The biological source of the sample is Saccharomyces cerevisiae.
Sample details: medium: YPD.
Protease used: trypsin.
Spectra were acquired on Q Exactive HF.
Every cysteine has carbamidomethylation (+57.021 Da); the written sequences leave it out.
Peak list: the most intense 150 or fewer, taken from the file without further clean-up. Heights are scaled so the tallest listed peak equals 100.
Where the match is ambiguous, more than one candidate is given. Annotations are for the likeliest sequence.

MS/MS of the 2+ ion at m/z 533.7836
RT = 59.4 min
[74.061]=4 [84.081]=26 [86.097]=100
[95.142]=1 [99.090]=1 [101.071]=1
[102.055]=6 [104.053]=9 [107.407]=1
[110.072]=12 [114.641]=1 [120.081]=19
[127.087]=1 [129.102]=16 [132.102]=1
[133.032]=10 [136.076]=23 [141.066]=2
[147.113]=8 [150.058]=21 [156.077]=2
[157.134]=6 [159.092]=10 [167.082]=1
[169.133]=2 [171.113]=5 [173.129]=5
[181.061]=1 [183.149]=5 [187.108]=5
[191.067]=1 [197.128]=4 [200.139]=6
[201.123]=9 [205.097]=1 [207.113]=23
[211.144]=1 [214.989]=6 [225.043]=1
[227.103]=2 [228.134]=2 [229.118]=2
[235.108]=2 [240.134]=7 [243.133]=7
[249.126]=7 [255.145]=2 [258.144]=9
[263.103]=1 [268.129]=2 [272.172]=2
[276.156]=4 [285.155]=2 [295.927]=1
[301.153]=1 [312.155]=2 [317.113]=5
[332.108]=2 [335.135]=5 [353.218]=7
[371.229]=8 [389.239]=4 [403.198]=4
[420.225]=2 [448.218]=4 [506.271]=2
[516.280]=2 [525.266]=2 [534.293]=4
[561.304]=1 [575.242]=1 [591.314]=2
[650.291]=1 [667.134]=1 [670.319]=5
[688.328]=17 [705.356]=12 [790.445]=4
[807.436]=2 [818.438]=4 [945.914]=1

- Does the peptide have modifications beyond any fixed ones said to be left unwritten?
  No modification to report.

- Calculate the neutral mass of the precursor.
  The neutral mass is 1065.553 Da, from (m/z − 1.00728) × 2.

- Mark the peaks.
  150.058: y1
249.126: y2
258.144: b2
371.229: b3
591.314: b5
705.356: b6
818.438: b7
240.134: b2-H2O
353.218: b3-H2O
516.280: b4-H2O
688.328: b6-NH3
790.445: a7
525.266: precursor-NH3(2+)
200.139: internal NI-CO
228.134: internal NI
243.133: internal EL
285.155: internal GNI
335.135: internal YGN
448.218: internal LYGN
84.081: imm K-NH3
86.097: imm L/I
102.055: imm E
104.053: imm M
136.076: imm Y

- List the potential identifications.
  KELYGNIVM - 99%